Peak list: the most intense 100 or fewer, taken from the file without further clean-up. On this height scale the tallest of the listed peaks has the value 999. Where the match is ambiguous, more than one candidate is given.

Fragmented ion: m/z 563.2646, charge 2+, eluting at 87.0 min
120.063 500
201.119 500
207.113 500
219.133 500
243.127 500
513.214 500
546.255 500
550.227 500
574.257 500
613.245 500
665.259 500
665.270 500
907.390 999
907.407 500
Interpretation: WSFEDIEVT
Confidence in the match: firm, 98%
Also possible: -
PTMs: none | Formula: C52H72N10O18 | Calculated monoisotopic mass: 1124.5026 Da | Error: +10.7 ppm | Matched intensity: 47% | Cleavages seen: 4 of 8 | Organism: Chlamydomonas reinhardtii | Order taken from the database: W1-E4, I6-E7
Peak labels: 120.063 y1, 201.119 y2-18, 219.133 y2, 550.227 b4, 665.259 b5, 907.390 b7

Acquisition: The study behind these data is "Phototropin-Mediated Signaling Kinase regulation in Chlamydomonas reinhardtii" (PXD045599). Derived from Chlamydomonas reinhardtii. Digestion: trypsin. Measured on TripleTOF 5600.